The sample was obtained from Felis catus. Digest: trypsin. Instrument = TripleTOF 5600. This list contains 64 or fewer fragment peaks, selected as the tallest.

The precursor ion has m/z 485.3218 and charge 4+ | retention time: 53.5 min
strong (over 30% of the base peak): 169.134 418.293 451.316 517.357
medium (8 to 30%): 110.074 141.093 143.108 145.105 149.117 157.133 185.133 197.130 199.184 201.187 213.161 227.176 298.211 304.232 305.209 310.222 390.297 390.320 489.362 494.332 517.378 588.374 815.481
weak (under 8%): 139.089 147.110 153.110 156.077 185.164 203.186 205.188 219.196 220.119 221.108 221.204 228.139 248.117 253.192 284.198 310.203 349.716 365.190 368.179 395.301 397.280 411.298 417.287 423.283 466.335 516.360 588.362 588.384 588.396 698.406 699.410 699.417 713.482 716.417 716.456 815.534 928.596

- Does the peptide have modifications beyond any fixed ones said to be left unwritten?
  Affirmative: an iTRAQ 8-plex tag on the N-terminus and an iTRAQ 8-plex tag on K12.

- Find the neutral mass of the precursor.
  Subtract 1.00728 from the m/z and multiply the result by 4: 1937.258 Da.

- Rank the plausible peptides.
  1) (itraq8)-LVPVLLAIVQHK(itraq8) [99%]

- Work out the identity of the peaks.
  int AIV (284.198), int LLA (298.211), tag ion (305.209), y5^3+ (310.203), int VQH (365.190), a1 (390.297), int VLLA (397.280), b1 (418.293), y1 (451.316), a2 (489.362), int PVLLA (494.332), b2 (517.357), y2 (588.374), y3-17 (699.410), b4 (713.482), y5 (928.596)